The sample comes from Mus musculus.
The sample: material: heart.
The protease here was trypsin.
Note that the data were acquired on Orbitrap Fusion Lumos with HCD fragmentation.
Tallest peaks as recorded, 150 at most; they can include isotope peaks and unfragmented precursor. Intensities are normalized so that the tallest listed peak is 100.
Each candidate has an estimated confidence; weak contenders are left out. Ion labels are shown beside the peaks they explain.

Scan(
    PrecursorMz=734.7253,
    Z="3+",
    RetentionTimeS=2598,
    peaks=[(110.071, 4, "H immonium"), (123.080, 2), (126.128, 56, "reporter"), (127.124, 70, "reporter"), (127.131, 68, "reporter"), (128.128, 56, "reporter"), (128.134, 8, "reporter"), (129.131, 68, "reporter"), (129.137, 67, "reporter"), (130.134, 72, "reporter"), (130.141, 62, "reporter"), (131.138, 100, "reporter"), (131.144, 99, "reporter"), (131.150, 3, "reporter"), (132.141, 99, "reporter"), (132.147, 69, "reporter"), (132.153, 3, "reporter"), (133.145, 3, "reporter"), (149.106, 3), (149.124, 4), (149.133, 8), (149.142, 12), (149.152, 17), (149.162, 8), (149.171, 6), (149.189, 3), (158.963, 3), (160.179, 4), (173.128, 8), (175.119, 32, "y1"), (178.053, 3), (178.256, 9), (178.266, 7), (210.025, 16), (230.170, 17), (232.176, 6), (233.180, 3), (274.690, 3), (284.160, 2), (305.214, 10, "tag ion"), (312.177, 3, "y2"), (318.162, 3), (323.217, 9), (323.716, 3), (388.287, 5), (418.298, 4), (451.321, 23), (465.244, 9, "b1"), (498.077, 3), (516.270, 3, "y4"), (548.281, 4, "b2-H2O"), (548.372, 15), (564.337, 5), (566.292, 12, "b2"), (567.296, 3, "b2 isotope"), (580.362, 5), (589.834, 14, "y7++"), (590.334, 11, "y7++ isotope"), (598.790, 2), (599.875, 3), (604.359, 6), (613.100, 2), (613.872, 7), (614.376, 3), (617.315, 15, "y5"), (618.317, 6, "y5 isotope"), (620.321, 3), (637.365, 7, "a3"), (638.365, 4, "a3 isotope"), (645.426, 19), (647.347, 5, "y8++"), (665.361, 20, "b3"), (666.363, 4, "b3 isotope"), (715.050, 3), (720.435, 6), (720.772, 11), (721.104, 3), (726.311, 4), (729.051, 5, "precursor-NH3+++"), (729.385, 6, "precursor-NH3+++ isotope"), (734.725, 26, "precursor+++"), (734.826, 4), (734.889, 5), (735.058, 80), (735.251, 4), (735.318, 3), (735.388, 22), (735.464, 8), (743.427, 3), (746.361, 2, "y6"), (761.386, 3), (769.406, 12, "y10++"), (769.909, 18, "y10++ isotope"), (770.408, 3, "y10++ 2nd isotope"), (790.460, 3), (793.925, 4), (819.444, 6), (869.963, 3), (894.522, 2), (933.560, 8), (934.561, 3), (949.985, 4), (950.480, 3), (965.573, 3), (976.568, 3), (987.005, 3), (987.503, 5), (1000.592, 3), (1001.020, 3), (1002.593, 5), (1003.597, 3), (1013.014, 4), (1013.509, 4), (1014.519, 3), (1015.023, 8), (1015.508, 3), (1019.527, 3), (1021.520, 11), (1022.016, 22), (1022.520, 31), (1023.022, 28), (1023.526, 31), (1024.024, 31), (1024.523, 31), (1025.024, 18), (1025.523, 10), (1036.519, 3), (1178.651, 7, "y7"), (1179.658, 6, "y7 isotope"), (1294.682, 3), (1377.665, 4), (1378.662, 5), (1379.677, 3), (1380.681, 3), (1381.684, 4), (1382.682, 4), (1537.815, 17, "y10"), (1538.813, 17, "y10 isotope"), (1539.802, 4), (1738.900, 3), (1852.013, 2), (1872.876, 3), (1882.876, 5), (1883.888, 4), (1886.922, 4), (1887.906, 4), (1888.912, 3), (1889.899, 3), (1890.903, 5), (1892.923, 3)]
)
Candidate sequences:
#1 (tmtpro)-C(cam)TVPFDK(tmtpro)ETGFHR	0.99
Formula: C86[13C]14H154N22[15N]4O27S
Theoretical neutral mass: 2201.1549 Da
Taxon: Mus musculus
Neutral mass: 2201.154 Da
Order not fixed by the main ion series: P4-F5, G10-F11